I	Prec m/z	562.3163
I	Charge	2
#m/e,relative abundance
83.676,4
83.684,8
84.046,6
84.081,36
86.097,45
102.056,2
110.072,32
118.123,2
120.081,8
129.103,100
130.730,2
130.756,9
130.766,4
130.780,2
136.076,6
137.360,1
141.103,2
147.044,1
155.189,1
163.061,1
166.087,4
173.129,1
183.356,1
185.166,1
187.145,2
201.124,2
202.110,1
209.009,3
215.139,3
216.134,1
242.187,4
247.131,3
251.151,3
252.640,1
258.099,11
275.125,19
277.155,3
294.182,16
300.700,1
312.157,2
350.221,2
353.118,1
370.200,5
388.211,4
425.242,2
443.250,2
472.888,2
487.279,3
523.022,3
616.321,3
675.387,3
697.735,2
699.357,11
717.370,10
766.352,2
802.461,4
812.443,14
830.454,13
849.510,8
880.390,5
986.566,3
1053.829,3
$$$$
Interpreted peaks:
166.087,y1
294.182,y2
849.510,y7
986.566,y8
275.125,b2
388.211,b3
487.279,b4
616.321,b5
717.370,b6
830.454,b7
277.155,y2-NH3
370.200,b3-H2O
699.357,b6-H2O
812.443,b7-H2O
247.131,a2
802.461,a7
187.145,internal-TL-CO
215.139,internal-TL
242.187,internal-LK
251.151,internal-HL
350.221,internal-HLV
443.250,internal-LVET
84.046,imm E-H2O
84.081,imm K-NH3
86.097,imm L/I
102.056,imm E
110.072,imm H
120.081,imm F
Best hit: HHLVETLKF
Conf.: near certain
Mods: none
Calculated monoisotopic mass: 1122.6186 Da
Bond coverage: 8 of 8
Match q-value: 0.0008
Protein's organism: Homo sapiens
Order taken from the database: none

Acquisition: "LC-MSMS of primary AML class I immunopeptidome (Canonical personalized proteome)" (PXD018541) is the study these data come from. Taxonomy: Homo sapiens. Conditions of this sample: material: leukemic blasts; clinical group: acute myeloid leukemia; extract: MHC class I peptides. Digestion: none; peptides measured without protease treatment. Measured on Q Exactive HF.